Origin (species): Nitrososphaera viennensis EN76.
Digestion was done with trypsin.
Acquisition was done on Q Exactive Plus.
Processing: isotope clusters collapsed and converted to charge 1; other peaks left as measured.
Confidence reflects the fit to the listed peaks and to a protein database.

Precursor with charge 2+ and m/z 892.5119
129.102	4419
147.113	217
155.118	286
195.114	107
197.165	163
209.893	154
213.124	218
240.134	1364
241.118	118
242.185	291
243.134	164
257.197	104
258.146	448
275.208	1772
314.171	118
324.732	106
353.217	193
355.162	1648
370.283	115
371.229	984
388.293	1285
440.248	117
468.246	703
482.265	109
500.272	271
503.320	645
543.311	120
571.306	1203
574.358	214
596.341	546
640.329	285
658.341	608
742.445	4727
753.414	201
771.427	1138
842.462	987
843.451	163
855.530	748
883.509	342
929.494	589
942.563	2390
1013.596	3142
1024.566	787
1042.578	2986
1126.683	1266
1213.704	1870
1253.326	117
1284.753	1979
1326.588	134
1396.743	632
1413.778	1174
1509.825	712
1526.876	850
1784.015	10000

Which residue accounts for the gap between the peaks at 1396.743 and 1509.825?
The residue matching the gap of 113.082 is leucine or isoleucine (L/I), residue mass 113.084.

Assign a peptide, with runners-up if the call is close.
KELEASLASLPAADIKK
Chance of being right: 99%
Other contenders: none close

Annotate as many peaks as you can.
129.102: y1-H2O | 147.113: y1 | 240.134: b2-H2O | 241.118: b2-NH3 | 242.185: internal IK | 243.134: internal EL | 257.197: y2-H2O | 258.146: b2 | 275.208: y2 | 314.171: internal LEA | 353.217: b3-H2O | 355.162: internal PAAD | 370.283: y3-H2O | 371.229: b3 | 388.293: y3 | 468.246: internal PAADI | 482.265: b4-H2O | 500.272: b4 | 503.320: y4 | 543.311: a5 | 571.306: b5 | 574.358: y5 | 596.341: internal PAADIK | 640.329: b6-H2O | 658.341: b6 | 742.445: y7 | 753.414: b7-H2O | 771.427: b7 | 842.462: b8 | 855.530: y8 | 883.509: prec-H2O++ | 929.494: b9 | 942.563: y9 | 1013.596: y10 | 1024.566: b10-H2O | 1042.578: b10 | 1126.683: y11 | 1213.704: y12 | 1284.753: y13 | 1396.743: b14 | 1509.825: b15 | 1526.876: y15 | 1784.015: prec

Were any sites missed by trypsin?
2 left uncut: after K1 and K16.